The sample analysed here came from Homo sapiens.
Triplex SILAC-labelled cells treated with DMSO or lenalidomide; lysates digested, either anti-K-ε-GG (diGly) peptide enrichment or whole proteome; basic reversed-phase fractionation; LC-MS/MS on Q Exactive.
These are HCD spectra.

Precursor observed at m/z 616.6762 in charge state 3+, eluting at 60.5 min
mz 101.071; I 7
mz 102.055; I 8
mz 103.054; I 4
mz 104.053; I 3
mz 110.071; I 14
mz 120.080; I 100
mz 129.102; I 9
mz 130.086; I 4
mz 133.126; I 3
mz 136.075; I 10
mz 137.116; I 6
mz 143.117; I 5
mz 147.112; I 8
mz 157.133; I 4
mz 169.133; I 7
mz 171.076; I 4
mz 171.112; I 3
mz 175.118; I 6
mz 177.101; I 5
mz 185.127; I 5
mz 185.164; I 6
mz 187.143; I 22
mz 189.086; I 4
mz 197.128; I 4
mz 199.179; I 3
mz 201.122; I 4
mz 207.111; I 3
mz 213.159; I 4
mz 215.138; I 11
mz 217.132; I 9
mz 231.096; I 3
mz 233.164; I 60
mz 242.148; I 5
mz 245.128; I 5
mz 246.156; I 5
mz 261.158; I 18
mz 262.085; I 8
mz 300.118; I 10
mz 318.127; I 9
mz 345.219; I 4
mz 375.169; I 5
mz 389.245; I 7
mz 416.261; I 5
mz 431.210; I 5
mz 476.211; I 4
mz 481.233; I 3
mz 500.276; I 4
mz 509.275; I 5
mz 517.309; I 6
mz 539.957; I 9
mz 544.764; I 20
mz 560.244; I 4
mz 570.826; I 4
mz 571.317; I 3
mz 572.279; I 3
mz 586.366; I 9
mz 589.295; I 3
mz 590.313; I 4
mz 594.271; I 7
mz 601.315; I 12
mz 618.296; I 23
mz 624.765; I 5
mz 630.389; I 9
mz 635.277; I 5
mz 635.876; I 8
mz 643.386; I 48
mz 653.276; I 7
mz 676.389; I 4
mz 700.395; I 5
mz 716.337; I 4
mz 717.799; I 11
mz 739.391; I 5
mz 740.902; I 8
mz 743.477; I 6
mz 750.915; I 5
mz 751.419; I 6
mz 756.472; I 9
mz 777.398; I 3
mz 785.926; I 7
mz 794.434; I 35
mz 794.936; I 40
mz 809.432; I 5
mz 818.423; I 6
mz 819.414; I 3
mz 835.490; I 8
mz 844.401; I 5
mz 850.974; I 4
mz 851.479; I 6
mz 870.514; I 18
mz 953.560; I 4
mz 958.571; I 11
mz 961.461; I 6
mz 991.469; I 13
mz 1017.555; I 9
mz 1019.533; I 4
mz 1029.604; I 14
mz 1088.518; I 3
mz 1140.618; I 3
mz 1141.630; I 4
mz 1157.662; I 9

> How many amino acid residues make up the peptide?
It contains 16 residues.

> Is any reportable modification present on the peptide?
No, there is none to report.

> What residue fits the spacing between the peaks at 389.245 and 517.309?
Peak-to-peak difference 128.064; matches glutamine (Q), residue mass 128.059.

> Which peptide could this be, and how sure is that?
FLSTELQASQILQNKK - 99%

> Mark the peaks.
120.080: Imm-F, 233.164: a2, 794.936: y14^2 M+1, 794.434: y14^2, 261.158: b2, 1029.604: y9, 958.571: y8, 300.118: internal STE-H2O, 129.102: y1-H2O, 318.127: internal STE, 1157.662: y10, 630.389: y5, 635.876: y11^2, 102.055: Imm-E, 147.112: y1, 389.245: y3, 785.926: y14-NH3^2, 101.071: Imm-Q, 517.309: y4, 751.419: y13^2 M+1, 743.477: y6, 851.479: y15^2 M+1, 431.210: internal LSTE, 700.395: y12^2, 750.915: y13^2, 570.826: y10-NH3^2, 850.974: y15^2, 1141.630: y10-NH3 M+1, 130.086: y1-NH3, 500.276: y4-NH3, 819.414: b7, 1140.618: y10-NH3, 1088.518: b10-NH3

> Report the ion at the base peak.
m/z 120.080 is assigned as Imm-F, that is, the immonium ion of phenylalanine.

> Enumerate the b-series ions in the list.
b2 and b7.